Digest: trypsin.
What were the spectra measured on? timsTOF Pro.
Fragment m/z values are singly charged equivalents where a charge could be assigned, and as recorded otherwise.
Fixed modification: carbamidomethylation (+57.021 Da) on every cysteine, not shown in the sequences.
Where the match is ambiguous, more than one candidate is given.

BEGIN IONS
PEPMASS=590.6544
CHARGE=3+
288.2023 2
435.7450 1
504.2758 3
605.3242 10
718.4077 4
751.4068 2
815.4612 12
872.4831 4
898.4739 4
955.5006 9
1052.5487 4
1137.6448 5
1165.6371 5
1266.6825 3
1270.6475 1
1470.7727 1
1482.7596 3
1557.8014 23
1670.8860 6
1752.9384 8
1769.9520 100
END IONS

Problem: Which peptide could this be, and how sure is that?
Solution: VLSK[+72.0211]HNFGPITTDIR
Probability: 90%

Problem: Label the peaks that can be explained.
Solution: {"y2": 288.2023, "y4": 504.2758, "y5": 605.3242, "y6": 718.4077, "b6": 751.4068, "y7": 815.4612, "y8": 872.4831, "b7": 898.4739, "b8": 955.5006, "b9": 1052.5487, "a10": 1137.6448, "b10": 1165.6371, "b11": 1266.6825, "y11": 1270.6475, "y12": 1470.7727, "b13": 1482.7596, "y13": 1557.8014, "y14": 1670.8860, "precursor": 1769.9520}

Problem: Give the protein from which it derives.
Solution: Mitochondrial peptide methionine sulfoxide reductase (Msra, Q9D6Y7), residues 180 to 194.

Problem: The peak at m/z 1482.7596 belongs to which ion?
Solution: Peak at m/z 1482.7596, assigned b13: the first 13 residues (VLSKHNFGPITTD), charge 1+.

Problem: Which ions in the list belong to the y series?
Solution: y2, y4, y5, y6, y7, y8, y11, y12, y13 and y14.